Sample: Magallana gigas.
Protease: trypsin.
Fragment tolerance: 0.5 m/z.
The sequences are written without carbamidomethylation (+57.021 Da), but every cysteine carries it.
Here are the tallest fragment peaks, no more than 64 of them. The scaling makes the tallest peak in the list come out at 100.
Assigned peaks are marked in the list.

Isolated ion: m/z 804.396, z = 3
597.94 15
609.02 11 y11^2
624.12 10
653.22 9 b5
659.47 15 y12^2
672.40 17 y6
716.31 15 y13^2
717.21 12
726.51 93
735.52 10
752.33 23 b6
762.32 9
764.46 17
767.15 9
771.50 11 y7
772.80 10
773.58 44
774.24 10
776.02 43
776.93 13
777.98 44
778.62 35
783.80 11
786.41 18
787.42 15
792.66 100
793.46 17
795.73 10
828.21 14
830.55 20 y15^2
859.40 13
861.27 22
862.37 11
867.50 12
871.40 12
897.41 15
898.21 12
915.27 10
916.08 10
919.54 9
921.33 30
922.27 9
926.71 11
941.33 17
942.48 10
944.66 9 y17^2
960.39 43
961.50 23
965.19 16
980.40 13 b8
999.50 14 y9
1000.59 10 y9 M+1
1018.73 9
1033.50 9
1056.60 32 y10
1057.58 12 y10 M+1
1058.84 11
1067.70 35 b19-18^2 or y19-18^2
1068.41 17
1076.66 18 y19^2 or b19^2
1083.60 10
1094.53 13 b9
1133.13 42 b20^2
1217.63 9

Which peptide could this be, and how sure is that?
- MQTYEVDLNTCGPMVLDALIK (99%)